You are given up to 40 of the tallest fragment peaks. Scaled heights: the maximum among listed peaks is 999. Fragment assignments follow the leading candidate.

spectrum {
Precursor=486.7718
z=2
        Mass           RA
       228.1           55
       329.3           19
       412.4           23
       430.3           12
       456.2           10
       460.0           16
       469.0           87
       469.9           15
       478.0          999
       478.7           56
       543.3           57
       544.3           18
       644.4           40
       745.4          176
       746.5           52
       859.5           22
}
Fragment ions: 543.3 = y5 | 644.4 = y6 | 745.4 = y7 | 859.5 = y8 | 228.1 = b2 | 430.3 = b4 | 412.4 = b4-H2O | 478.0 = prec-H2O^2 | 544.3 = y5 iso1 | 746.5 = y7 iso1
Suggested sequence: INTTPVAEK (confidence 99%)
Chemical formula: C42H73N11O15 | Precursor mass error: +0.3 ppm | Intensity explained: 88% | Order not fixed by the main ion series: P5-K9

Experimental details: Organisms in this study: Bathymodiolus thermophilus and Bathymodiolus azoricus. The sample: material: gill tissue. The digestion used trypsin. MS2 resolution: low (0.5 m/z tolerance).